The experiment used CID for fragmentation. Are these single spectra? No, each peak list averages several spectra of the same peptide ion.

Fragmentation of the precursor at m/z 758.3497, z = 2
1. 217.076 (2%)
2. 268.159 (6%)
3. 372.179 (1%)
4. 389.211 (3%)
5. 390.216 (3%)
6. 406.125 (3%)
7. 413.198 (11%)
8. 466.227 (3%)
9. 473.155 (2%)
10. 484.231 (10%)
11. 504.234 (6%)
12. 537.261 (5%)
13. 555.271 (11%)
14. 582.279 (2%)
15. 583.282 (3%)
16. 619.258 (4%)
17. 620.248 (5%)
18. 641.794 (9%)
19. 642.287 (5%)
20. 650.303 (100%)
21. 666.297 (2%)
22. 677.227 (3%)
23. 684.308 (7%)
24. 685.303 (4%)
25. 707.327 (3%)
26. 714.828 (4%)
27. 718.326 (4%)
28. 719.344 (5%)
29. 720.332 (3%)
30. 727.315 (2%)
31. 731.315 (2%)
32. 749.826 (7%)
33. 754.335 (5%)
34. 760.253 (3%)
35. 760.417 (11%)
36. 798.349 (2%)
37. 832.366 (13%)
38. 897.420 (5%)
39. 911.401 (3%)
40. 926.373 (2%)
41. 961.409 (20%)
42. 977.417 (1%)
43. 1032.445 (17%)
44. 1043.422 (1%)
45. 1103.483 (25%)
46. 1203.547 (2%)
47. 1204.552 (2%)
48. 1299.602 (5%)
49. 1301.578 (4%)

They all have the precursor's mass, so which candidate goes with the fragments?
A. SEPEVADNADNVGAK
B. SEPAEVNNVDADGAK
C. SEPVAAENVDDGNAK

(C)
Matched b and y ions stand at 5 for A, 5 for B and 18 for C.

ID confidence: 99%
Annotation: 217.08 (b2), 268.16 (int. PVA), 372.18 (y4-NH3), 389.21 (y4), 413.20 (b4), 466.23 (b5-H2O), 484.23 (b5), 504.23 (y5), 537.26 (b6-H2O), 555.27 (b6), 582.28 (int. PVAAEN), 619.26 (y6), 641.79 (y13-NH3^2), 642.29 (y13-NH3^2 13C), 650.30 (y13^2), 666.30 (b7-H2O), 684.31 (b7), 685.30 (b7 13C), 714.83 (y14^2), 718.33 (y7), 749.83 (p-NH3^2), 798.35 (b8), 832.37 (y8), 897.42 (b9), 961.41 (y9), 1032.45 (y10), 1103.48 (y11), 1299.60 (y13)